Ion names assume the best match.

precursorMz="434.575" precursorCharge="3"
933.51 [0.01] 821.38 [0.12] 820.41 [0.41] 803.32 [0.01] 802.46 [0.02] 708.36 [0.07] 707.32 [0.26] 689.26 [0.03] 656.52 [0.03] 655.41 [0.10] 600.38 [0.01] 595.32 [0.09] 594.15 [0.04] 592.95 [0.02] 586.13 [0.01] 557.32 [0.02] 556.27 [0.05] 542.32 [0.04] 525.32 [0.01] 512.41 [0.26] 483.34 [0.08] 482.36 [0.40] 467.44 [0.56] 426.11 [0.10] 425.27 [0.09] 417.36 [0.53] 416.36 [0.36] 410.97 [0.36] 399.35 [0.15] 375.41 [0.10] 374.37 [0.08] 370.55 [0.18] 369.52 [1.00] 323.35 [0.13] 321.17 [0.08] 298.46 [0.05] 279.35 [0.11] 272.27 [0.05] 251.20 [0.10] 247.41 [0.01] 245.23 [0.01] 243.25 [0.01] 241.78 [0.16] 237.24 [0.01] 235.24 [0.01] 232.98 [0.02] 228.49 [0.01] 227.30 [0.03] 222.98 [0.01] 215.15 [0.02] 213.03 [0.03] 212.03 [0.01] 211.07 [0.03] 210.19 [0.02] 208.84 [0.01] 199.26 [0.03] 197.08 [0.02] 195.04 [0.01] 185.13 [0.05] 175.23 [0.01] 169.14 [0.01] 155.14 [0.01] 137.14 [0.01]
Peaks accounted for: 185.13: y3^2, 241.78: y4^2, 251.20: a2, 272.27: y2, 298.46: y5^2, 369.52: y3, 370.55: y3+i, 410.97: b7^2, 467.44: b8^2, 482.36: y4, 483.34: y4+i, 512.41: y9^2, 595.32: y5, 689.26: b6-18, 707.32: b6, 802.46: b7-18, 803.32: b7-18+i, 820.41: b7, 821.38: b7+i
Peptide call: DYVSEIIIPPR
Certainty: 99%
PTMs: none; Molecular formula: C60H96N14O18; Calculated monoisotopic mass: 1300.7027 Da; Matched intensity: 63%; Bond coverage: 5 of 10; Protein match: Uncharacterized transporter sll0640 (sll0640, P72958); Species: Synechocystis sp.; Observed mass: 1300.703 Da; Order not shown by the fragments: D1-Y2, V3-I6, P10-R11

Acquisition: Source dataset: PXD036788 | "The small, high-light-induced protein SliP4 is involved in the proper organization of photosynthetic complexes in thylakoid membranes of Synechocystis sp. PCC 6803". The material is from Synechocystis sp. PCC 6803. The study characterises SliP4, a 37-amino-acid high-light-induced protein of Synechocystis sp. PCC 6803, and its association with photosystem I, photosystem II and NDH1 complexes. FLAG-tagged SliP4 and associated proteins were purified from wild-type, PSI-less and PSII-less backgrounds, separated by native and SDS gels, and gel bands or spots were identified by mass spectrometry. Digestion: trypsin. Which instrument? LTQ Orbitrap Velos. MS2 resolution: low (0.5 m/z tolerance).